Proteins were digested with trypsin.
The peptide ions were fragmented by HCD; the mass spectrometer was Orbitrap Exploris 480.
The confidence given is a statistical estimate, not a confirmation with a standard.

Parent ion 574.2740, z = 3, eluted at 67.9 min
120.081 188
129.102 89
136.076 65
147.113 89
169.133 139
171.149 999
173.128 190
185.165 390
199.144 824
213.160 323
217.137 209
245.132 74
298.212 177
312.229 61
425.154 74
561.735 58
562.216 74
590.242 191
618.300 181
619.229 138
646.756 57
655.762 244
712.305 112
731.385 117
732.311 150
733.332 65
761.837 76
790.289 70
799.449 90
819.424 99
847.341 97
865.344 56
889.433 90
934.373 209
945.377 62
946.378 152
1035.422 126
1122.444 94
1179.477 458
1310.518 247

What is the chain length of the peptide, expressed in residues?
16 residues in total.

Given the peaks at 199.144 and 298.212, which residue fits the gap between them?
It works out to 99.068, which fits valine (V) (residue mass 99.068).

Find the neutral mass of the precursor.
Neutral mass: 1719.800 Da; formula: (m/z − 1.00728) × 3.

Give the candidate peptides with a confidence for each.
VVVLMGSTSDLGHC[Methylthio]EK (0.99)

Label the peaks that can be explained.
{"129.102": "y1-H2O", "147.113": "y1", "171.149": "a2", "185.165": "internal-VL-CO", "199.144": "b2", "213.160": "internal-VL", "217.137": "internal-LM-CO", "245.132": "internal-LM", "298.212": "b3", "312.229": "internal-VVL", "425.154": "y3", "561.735": "y10++", "562.216": "y4", "590.242": "y11++", "619.229": "y5", "646.756": "y12-H2O++", "655.762": "y12++", "712.305": "y13++", "732.311": "y6", "761.837": "y14++", "847.341": "y7", "934.373": "y8", "1035.422": "y9", "1122.444": "y10", "1179.477": "y11", "1310.518": "y12"}